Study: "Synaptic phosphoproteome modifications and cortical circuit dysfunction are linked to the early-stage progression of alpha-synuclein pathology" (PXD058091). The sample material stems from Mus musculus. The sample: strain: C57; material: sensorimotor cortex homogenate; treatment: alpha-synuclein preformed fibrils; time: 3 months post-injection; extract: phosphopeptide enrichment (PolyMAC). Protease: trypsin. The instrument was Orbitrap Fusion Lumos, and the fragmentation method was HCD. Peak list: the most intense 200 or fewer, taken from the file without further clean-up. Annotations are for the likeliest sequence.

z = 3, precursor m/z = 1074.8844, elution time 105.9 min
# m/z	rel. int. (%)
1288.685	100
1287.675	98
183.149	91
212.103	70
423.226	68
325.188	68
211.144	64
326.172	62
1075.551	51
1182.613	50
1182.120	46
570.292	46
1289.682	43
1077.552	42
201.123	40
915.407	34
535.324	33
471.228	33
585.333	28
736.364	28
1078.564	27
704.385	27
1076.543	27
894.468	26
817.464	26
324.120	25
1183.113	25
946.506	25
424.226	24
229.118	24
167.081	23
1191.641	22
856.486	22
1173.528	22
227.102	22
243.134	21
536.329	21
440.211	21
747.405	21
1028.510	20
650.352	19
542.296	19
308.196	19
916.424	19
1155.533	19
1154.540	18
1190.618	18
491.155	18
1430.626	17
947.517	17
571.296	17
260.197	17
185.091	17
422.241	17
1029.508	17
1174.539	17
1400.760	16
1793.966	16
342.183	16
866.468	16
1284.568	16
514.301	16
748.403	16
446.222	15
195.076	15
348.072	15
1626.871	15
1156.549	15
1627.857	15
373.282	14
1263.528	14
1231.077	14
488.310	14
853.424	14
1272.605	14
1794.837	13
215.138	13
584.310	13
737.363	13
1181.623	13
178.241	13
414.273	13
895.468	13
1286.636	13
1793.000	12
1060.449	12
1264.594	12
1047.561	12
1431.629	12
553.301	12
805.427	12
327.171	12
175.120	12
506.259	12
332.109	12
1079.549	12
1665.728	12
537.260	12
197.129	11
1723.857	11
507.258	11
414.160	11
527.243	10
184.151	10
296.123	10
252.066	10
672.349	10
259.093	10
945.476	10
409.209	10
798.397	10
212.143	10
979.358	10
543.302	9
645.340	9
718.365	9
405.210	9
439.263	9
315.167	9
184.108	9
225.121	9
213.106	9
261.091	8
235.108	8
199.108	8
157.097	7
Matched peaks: 260.197 y2 +LK, 373.282 y3 +I, 488.310 y4 +D, 704.385 y6 +SE, 817.464 y7 +L, 946.506 y8 +E, 1077.552 y9 +M, 1287.675 y11 +PL, 1400.760 y12 +L, 1626.871 y14 +PE, 229.118 b2 +DI, 326.172 b3 +P, 650.352 b6 +IPN, 805.427 y14-NH3^2+, 1181.623 y21-H3PO4^2+, 201.123 a2, 308.196 int PIP, 325.188 int IPN, 332.109 int SED, 342.183 int PLM, 422.241 int PIPN, 423.226 int PPLD, 471.228 int PLME, 491.155 int PS[Phospho]PE, 535.324 int PIPNL, 570.292 int PPLDF, 584.310 int PLMEL, 424.226 int PPLD isotope, 536.329 int PIPNL isotope, 571.296 int PPLDF isotope, 947.517 y8 isotope, 1078.564 y9 isotope, 1288.685 y11 isotope, 1289.682 y11 2nd isotope
Top hit: DIPIPNLPPLDFPS[Phospho]PELPLMELSEDILK [secure, 98%]
Chemical formula: C146H233N30O47PS; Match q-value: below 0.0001; Taxon: Mus musculus; Neutral mass: 3221.631 Da